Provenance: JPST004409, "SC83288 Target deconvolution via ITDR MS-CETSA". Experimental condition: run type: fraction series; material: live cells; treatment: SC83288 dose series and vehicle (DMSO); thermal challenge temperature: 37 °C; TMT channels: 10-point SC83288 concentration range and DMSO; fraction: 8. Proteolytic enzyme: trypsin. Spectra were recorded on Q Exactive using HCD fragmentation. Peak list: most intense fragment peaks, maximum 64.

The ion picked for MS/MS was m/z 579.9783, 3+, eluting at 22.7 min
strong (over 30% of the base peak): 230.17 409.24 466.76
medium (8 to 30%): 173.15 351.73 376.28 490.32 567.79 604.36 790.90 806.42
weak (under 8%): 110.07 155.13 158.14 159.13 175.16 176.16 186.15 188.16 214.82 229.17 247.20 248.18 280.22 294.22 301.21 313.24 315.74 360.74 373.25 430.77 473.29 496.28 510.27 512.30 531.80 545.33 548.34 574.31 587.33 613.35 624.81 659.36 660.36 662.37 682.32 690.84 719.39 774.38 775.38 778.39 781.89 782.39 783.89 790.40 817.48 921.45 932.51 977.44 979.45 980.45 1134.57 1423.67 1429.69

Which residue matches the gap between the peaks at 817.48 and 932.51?
Difference 115.03, in line with asparagine (N) with deamidation (residue mass 115.03).

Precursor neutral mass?
The m/z less the proton mass (1.00728), all multiplied by 3, is 1736.913 Da.

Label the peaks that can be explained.
376.28 [y1], 490.32 [y2], 604.36 [y3], 719.39 [y4], 806.42 [y5], 921.45 [y6], 294.22 [b1++], 351.73 [b2++], 817.48 [b3], 409.24 [b3++], 932.51 [b4], 466.76 [b4++], 510.27 [b5++], 1134.57 [b6], 567.79 [b6++], 624.81 [b7++], 473.29 [y2-NH3], 587.33 [y3-NH3], 574.31 [precursor-NH3+++], 230.17 [intact tag]

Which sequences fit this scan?
[TMT6plex]-K[TMT6plex]DDN[Deamidated]SDNNK[TMT6plex]
Confidence: secure

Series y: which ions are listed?
y1, y2, y3, y4, y5 and y6.